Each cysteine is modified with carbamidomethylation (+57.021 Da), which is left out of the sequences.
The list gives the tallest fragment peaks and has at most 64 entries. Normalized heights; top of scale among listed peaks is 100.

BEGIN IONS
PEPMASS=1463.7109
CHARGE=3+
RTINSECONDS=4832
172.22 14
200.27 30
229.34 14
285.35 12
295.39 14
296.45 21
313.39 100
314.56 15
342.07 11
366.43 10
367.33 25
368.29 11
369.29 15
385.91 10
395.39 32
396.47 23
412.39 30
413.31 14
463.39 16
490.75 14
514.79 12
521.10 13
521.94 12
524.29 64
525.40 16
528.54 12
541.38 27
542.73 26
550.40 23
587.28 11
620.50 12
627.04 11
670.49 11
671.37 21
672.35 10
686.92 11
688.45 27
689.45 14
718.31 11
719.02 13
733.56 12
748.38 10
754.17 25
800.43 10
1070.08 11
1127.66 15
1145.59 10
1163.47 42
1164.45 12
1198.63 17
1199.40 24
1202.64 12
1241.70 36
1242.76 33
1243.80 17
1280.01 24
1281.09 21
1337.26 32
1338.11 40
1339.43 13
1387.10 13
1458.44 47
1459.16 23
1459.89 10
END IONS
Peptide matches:
* QALVEFEDVLGACNAVNYAADNQIYIAGHPAFVN[+0.9840]YSTSQK (confidence 0.30)
* QALVEFEDVLGACNAVNYAADN[+0.9840]QIYIAGHPAFVNYSTSQK (confidence 0.30)
* QALVEFEDVLGACNAVNYAADNQ[+0.9840]IYIAGHPAFVNYSTSQK (confidence 0.20)
* another sequence or form (confidence 0.20)
The peaks do not settle the modification site.
Peaks accounted for, taking the likeliest candidate: a2 at 172.22 | b2 at 200.27 | a3 at 285.35 | b3 at 313.39 | b4-NH3 at 395.39 | b4 at 412.39 | y4 at 463.39 | b5-NH3 at 524.29 | b5-NH3 M+1 at 525.40 | b5 at 541.38 | y5 at 550.40 | b6-H2O at 670.49 | b6 at 688.45 | b6 M+1 at 689.45 | y13^2+ at 719.02 | y10 at 1145.59 | y21^2+ at 1163.47 | y22^2+ at 1198.63 | y11 at 1242.76 | y11 M+1 at 1243.80 | y24^2+ at 1337.26 | y25^2+ at 1387.10

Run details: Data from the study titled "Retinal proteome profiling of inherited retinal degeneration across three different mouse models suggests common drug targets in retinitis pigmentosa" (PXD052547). The sample was prepared from Mus musculus. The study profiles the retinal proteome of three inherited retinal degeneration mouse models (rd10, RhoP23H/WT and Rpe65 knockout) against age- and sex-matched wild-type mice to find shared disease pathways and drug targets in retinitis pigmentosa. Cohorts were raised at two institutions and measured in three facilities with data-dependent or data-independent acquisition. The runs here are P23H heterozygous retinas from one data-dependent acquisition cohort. Conditions of this sample: material: retina; genotype: RhoP23H/WT heterozygous; health: retinitis pigmentosa model (autosomal dominant). Peptides were produced with trypsin as the protease. Fragmentation: HCD; instrument: Orbitrap Fusion Lumos. Low-resolution MS/MS; allow 0.5 m/z on fragment masses.